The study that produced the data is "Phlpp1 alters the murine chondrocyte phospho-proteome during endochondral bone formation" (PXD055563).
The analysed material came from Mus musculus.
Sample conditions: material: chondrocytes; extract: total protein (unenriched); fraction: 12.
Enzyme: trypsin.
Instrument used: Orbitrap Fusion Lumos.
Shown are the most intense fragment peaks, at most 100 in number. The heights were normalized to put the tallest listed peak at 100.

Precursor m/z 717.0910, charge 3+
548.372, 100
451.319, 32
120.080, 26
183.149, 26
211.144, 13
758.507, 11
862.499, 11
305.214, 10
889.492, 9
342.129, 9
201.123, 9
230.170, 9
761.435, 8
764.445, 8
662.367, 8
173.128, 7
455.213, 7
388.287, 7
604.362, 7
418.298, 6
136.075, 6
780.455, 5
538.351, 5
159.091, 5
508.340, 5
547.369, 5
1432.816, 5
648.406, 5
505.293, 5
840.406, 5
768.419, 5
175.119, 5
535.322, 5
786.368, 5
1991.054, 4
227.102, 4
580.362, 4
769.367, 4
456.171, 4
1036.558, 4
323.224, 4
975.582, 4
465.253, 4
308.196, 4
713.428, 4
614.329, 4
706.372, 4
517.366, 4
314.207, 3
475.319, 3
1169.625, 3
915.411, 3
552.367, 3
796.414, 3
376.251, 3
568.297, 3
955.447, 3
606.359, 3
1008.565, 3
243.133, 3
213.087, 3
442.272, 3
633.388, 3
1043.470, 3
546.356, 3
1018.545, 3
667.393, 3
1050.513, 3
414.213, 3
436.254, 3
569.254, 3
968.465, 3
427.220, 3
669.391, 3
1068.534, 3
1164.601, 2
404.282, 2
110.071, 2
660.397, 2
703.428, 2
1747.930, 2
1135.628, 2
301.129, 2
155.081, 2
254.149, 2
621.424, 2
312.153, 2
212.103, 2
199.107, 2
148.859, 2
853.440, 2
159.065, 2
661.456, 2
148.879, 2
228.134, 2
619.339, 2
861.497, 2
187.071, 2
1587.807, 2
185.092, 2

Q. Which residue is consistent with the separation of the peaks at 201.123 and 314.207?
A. For a gap of 113.084, the match is leucine or isoleucine (L/I), with residue mass 113.084.

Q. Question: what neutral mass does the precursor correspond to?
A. The neutral mass is 2148.251 Da, from (m/z − 1.00728) × 3.

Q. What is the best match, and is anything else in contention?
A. TVLWNPEDLIPLPIPK(tmtpro)
Reliability: 99%

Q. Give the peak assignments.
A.
m/z 159.091: immonium W
m/z 173.128: a2
m/z 201.123: b2
m/z 305.214: cleaved tag
m/z 308.196: internal-PLP
m/z 314.207: b3
m/z 342.129: internal-PED
m/z 414.213: internal-LWN
m/z 451.319: y1
m/z 455.213: internal-PEDL
m/z 456.171: internal-NPED
m/z 548.372: y2
m/z 568.297: internal-PEDLI
m/z 614.329: b5
m/z 661.456: y3
m/z 758.507: y4
m/z 955.447: b8
m/z 1068.534: b9
m/z 1164.601: b10-17